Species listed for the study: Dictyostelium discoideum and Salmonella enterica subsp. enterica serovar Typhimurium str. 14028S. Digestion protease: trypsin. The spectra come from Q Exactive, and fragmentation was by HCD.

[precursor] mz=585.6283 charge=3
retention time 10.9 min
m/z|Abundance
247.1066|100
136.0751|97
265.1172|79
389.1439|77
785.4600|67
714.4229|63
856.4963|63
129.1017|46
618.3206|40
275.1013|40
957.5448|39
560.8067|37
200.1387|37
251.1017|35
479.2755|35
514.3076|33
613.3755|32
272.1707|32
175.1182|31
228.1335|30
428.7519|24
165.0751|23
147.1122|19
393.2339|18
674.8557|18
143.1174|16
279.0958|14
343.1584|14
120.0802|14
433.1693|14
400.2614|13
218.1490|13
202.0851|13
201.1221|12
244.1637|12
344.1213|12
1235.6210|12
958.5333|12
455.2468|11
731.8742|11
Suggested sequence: EYNLDYTAATVNKPR - almost certain, 99%
Elemental formula: C77H119N21O26
Calculated monoisotopic mass: 1753.8635 Da
Precursor error: -0.3 ppm
Matched intensity: 75%
From protein: Enoyl-CoA hydratase/isomerase domain-containing protein (DDB_G0287741, Q54JY1)
Taxon: Dictyostelium discoideum
Precursor neutral mass: 1753.863 Da
Order not fixed by the main ion series: E1-N3
Explained peaks: immonium Y (136.0751), y1 (175.1182), internal NL-CO (200.1387), internal TV (201.1221), internal NL (228.1335), internal DY-CO (251.1017), a2 (265.1172), y2 (272.1707), b2-H2O (275.1013), internal DY (279.0958), internal NLD (343.1584), b3-H2O (389.1439), y7++ (393.2339), y3 (400.2614), y8++ (428.7519), y9++ (479.2755), y4 (514.3076), y10++ (560.8067), y5 (613.3755), y11++ (618.3206), y12++ (674.8557), y6 (714.4229), y7 (785.4600), y8 (856.4963), y9 (957.5448)